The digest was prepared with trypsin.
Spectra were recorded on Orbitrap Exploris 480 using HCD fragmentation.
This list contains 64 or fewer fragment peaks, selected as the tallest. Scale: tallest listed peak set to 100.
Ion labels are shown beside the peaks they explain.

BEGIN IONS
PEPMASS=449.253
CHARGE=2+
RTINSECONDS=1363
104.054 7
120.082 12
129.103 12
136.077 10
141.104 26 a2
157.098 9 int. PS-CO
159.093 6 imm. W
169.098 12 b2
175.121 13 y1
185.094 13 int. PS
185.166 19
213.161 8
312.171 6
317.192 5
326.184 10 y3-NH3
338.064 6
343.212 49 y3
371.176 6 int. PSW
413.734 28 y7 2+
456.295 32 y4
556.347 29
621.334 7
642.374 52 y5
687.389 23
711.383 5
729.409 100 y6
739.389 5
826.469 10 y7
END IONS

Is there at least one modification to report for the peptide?
No, none.

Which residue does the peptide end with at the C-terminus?
R, arginine.

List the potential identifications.
APSWIPAR, confident

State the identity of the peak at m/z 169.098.
That's b2 at m/z 169.098, in other words the first 2 residues (AP), charge 1+.

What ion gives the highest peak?
You are looking at y6 at m/z 729.409, which corresponds to the last 6 residues (SWIPAR), charge 1+.

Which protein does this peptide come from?
Glutamate--cysteine ligase (C3Y92_10885, A0A4P6I1N4, Solidesulfovibrio carbinolicus), residues 336 to 343.